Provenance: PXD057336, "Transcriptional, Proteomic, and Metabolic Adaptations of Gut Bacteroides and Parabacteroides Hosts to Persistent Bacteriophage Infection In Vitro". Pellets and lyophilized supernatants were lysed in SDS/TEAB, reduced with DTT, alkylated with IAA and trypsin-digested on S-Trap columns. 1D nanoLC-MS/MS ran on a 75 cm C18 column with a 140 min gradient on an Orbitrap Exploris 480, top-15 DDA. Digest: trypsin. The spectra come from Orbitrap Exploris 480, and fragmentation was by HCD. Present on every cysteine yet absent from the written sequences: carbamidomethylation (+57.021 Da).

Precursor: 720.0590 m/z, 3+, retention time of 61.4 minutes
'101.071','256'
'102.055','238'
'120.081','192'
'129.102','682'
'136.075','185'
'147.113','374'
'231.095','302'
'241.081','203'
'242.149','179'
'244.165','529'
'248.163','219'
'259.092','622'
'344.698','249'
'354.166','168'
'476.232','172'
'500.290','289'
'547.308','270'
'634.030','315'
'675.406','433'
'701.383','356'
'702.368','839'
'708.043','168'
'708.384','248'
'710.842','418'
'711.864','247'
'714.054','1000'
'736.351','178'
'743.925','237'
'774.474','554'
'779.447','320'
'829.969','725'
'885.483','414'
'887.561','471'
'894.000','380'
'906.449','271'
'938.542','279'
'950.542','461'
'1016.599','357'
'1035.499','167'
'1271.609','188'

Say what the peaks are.
147.113 is y1 | 248.163 is y2 | 547.308 is y5 | 675.406 is y6 | 774.474 is y7 | 887.561 is y8 | 1016.599 is y9 | 743.925 is y13++ | 779.447 is y14++ | 829.969 is y15++ | 894.000 is y16++ | 950.542 is y17++ | 634.030 is y17+++ | 259.092 is b2 | 1271.609 is b11 | 129.102 is y1-H2O | 500.290 is y9-NH3++ | 885.483 is y16-NH3++ | 241.081 is b2-H2O | 354.166 is b3-H2O | 102.055 is a1 | 231.095 is a2 | 714.054 is prec-H2O+++ | 242.149 is int. LQ | 101.071 is imm Q

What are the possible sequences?
EELQTAKDNLEIVKEGITK (prob. 99%)